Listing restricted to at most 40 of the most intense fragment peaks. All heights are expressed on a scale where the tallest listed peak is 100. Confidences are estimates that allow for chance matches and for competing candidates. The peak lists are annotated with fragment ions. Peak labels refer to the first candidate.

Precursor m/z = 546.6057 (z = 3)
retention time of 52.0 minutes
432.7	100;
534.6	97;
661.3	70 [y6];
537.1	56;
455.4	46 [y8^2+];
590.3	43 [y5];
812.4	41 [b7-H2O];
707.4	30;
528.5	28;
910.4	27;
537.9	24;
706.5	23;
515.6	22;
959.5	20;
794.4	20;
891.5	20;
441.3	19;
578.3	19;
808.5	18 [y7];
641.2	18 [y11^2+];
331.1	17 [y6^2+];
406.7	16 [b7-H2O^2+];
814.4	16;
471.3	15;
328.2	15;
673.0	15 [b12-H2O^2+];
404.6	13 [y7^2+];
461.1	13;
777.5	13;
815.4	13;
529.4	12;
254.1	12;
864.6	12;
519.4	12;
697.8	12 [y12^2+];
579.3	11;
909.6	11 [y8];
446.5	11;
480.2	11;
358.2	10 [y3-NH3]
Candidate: ENLDKETFASQVEK (0.99)
PTMs: none | Monoisotopic mass: 1636.7944 Da | Precursor mass error: +0.5 ppm | Explained intensity: 33% | From protein: Disulfide bond formation protein D (bdbD, O32218) | Organism: Bacillus subtilis | Precursor neutral mass: 1636.795 Da | Order not fixed by the main ion series: E1-N2, D4-E6, S10-K14

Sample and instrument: This sample is of Bacillus subtilis subsp. subtilis str. 168 origin. Digestion: trypsin. The method of fragmentation was CID. Fragment masses are of low resolution, good to about 0.5 m/z.